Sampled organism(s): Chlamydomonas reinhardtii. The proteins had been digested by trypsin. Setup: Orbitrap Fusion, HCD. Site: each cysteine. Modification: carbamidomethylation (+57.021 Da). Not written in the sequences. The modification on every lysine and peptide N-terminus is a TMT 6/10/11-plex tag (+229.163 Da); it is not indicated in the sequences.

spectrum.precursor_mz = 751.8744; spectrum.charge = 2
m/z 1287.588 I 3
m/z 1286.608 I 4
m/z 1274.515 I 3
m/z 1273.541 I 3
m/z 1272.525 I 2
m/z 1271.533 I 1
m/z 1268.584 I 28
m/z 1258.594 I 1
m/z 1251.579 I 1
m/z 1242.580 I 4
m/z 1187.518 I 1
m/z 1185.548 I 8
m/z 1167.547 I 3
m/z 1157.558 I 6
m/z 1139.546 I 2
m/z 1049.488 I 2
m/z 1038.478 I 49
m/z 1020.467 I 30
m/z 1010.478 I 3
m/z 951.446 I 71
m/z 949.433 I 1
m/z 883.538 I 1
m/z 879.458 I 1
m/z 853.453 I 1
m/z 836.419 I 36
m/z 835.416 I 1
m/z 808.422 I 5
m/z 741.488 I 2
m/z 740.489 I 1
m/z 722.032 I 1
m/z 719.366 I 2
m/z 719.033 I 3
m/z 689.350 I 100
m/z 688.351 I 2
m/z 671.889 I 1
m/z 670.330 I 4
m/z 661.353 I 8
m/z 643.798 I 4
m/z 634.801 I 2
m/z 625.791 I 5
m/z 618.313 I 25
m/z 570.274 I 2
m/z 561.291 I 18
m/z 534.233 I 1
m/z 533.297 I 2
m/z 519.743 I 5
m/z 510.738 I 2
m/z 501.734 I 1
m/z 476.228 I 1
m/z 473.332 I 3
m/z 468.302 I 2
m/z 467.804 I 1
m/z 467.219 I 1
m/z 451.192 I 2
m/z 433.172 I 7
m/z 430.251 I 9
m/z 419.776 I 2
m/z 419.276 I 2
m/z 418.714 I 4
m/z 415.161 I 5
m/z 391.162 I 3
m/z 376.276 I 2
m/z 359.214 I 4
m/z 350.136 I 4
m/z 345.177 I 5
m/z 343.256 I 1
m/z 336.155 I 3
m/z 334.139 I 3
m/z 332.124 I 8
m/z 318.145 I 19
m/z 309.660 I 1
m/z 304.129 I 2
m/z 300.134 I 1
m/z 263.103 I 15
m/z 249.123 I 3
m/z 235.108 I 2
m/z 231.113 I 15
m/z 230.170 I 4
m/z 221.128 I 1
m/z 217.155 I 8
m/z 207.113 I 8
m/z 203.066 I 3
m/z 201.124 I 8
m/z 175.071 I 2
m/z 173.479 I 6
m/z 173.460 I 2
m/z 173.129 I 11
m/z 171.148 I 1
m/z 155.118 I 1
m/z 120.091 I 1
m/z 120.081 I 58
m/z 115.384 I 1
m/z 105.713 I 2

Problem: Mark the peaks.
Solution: 217.155 [y2+ +VV] | 359.214 [b1+ +E] | 430.251 [b2+ +A] | 561.291 [b3+ +M] | 618.313 [b4+ +G] | 689.350 [b5+ +A] | 836.419 [b6+ +F] | 951.446 [b7+ +D] | 1038.478 [b8+ +S] | 1185.548 [b9+ +F] | 1020.467 [b8-H2O+] | 1167.547 [b9-H2O+] | 1268.584 [b10-H2O+] | 533.297 [a3+] | 661.353 [a5+] | 808.422 [a6+] | 1010.478 [a8+] | 1157.558 [a9+] | 173.129 [internal TV-CO] | 175.071 [internal DS-CO] | 201.124 [internal TV] | 203.066 [internal DS] | 207.113 [internal SF-CO] | 221.128 [internal FT-CO] | 231.113 [internal FT-H2O] | 235.108 [internal SF] | 249.123 [internal FT] | 263.103 [internal FD] | 318.145 [internal SFT-H2O] | 332.124 [internal FDS-H2O] | 334.139 [internal AFD] | 336.155 [internal SFT] | 350.136 [internal FDS] | 391.162 [internal GAFD] | 120.081 [imm(F)] | 230.170 [intact tag]

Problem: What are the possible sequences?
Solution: EAMGAFDSFTVV (near certain, 99%)

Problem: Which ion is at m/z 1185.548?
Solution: The peak at m/z 1185.548 belongs to b9+, i.e. the first 9 residues (EAMGAFDSF), charge 1+.

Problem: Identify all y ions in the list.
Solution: y2.

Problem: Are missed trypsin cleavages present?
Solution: None present.

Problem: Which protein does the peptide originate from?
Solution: Oxygen-evolving enhancer protein 2, chloroplastic (PSBP, P11471), residues 234 to 245.